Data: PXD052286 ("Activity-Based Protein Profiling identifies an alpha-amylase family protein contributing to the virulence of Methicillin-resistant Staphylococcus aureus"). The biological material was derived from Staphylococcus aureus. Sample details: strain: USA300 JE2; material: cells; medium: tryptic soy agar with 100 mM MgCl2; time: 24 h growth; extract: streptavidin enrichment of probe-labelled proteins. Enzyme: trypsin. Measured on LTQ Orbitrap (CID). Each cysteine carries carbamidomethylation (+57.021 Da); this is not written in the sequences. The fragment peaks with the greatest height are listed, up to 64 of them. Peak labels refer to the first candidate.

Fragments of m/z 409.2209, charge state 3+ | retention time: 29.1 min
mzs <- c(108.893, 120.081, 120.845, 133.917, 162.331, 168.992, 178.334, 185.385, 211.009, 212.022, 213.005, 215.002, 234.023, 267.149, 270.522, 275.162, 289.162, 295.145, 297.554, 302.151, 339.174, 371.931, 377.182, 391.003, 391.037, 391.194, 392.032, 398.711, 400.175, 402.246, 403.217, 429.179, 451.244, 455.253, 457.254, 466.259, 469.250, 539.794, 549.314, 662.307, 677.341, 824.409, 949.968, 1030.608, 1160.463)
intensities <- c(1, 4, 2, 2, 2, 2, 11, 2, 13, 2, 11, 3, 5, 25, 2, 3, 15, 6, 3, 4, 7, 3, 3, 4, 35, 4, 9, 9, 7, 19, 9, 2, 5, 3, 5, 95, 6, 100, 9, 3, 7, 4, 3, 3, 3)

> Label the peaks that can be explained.
m/z 289.162: y2+
m/z 402.246: y3+
m/z 549.314: y4+
m/z 275.162: y4++
m/z 466.259: y7++
m/z 539.794: y8++
m/z 295.145: b2+
m/z 451.244: b3+
m/z 677.341: b5+
m/z 339.174: b5++
m/z 824.409: b6+
m/z 469.250: b7++
m/z 457.254: y7-H2O++
m/z 267.149: a2+
m/z 403.217: prec-H2O+++
m/z 120.081: imm. F

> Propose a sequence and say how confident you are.
FFRPEFLNR
Conf.: 99%

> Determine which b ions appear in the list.
b2, b3, b5, b6 and b7.